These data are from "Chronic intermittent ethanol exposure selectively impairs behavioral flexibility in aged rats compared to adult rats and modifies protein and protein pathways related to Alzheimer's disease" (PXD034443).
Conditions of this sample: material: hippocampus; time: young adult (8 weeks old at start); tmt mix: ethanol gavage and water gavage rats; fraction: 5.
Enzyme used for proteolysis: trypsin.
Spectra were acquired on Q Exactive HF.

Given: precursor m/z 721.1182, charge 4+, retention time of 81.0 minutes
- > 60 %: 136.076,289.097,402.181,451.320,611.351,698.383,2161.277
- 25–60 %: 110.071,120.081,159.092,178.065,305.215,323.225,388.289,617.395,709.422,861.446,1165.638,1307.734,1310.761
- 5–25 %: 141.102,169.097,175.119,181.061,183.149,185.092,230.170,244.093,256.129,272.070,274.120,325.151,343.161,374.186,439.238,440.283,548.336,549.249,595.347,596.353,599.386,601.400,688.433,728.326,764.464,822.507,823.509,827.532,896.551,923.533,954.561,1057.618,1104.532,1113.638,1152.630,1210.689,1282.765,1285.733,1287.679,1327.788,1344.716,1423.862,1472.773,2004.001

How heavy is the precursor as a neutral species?
Mass (neutral) 2880.444 Da, computed as (m/z − 1.00728) × 4.

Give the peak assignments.
120.081,imm. F
136.076,imm. Y
159.092,imm. W
185.092,internal PS
244.093,internal DQ
272.070,b2-NH3+
274.120,internal SW
289.097,b2+
305.215,whole tag
374.186,a3+
402.181,b3+
451.320,y1+
549.249,b4+
599.386,internal PSK(tmtpro)-H2O
611.351,y2+
617.395,internal PSK(tmtpro)
698.383,y3+
728.326,internal PISWED
764.464,internal FPSK(tmtpro)
827.532,internal PSK(tmtpro)PI
861.446,y4+
1104.532,y6+
1165.638,b7+
2004.001,b14-NH3+

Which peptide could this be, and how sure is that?
C(cam)QIFPSK(tmtpro)PISWEDQYSC(cam)K(tmtpro) (prob. 99%)

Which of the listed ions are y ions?
y1, y2, y3, y4 and y6.